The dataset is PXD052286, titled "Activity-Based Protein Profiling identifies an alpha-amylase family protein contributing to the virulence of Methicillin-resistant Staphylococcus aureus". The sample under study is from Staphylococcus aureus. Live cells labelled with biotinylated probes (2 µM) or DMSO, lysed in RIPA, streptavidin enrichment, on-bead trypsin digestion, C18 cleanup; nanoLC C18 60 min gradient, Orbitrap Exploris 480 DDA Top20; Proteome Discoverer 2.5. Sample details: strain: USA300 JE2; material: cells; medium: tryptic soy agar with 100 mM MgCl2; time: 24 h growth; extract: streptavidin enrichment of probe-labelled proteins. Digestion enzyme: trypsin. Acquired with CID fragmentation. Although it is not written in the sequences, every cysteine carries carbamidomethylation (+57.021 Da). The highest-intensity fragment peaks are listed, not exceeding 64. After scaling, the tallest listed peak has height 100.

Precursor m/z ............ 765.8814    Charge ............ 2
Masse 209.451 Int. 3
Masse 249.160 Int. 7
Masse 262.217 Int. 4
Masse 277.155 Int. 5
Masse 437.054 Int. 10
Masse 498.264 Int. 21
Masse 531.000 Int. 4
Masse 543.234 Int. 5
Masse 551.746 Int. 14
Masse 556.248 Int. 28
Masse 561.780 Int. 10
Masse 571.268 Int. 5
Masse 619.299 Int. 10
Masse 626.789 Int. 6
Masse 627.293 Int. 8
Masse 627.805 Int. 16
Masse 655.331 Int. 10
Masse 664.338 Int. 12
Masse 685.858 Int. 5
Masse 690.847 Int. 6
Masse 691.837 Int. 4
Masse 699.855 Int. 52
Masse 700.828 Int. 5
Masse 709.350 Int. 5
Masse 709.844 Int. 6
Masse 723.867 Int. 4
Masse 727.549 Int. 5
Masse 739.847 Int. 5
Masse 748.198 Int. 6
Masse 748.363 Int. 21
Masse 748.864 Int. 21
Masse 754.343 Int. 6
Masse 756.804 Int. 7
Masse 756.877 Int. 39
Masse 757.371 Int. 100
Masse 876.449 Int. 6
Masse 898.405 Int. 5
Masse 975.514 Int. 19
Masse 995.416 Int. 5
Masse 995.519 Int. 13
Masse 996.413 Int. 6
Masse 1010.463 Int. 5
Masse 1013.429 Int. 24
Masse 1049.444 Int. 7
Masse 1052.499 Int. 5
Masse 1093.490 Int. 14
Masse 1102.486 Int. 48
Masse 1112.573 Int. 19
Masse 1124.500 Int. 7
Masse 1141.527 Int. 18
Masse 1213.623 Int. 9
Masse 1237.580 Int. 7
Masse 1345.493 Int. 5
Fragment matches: 556.248 y5 | 898.405 y8 +ENV | 1013.429 y9 +D | 1141.527 y10 +K | 571.268 y10²⁺ | 627.805 y11²⁺ +I | 709.350 y12²⁺ +Y | 277.155 b2 +IY | 876.449 b7 | 975.514 b8 +V | 1112.573 b9 +H | 1213.623 b10 +T | 664.338 b11²⁺ +N | 699.855 b12²⁺ +A | 995.416 y9-H2O | 996.413 y9-NH3 | 1124.500 y10-NH3 | 1237.580 y11-NH3 | 619.299 y11-NH3²⁺ | 700.828 y12-NH3²⁺ | 655.331 b11-H2O²⁺ | 690.847 b12-H2O²⁺ | 249.160 a2 | 756.877 p-H2O²⁺ | 757.371 p-NH3²⁺
Peptide call: IYIKDENVHTNAN - 0.99
Mods: none | Molecular formula: C66H103N19O23 | Error: +0.5 ppm | Intensity explained: 61% | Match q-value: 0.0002 | Neutral mass: 1529.748 Da